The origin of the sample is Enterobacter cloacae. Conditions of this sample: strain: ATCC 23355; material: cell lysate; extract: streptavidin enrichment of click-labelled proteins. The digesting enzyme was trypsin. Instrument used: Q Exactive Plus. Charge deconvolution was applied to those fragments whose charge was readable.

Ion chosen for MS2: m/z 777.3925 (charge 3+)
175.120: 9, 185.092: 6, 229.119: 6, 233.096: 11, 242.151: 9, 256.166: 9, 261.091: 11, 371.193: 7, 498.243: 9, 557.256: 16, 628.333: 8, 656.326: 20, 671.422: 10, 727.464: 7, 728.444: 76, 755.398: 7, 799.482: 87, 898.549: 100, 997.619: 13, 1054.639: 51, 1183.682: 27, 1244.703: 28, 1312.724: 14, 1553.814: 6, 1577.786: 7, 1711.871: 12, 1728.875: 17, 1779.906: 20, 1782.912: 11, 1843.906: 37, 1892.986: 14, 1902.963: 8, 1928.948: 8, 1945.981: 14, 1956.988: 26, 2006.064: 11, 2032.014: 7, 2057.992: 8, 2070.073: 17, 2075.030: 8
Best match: EMLLDAM(ox)EHPEKYPQLTIR, probability 90%
Mods: oxidation on M7
Chemical formula: C102H164N26O32S2
Monoisotopic mass: 2329.1446 Da
Share of listed intensity explained: 26%
Backbone bonds with an ion: 6 of 18
Precursor neutral mass: 2329.156 Da
Peaks accounted for:
mz,ion
175.120,y1
233.096,a2
261.091,b2
1244.703,y10
1728.875,y14
1779.906,y15-CH4SO
1843.906,y15
1892.986,y16-CH4SO
1956.988,y16
2006.064,y17-CH4SO
2070.073,y17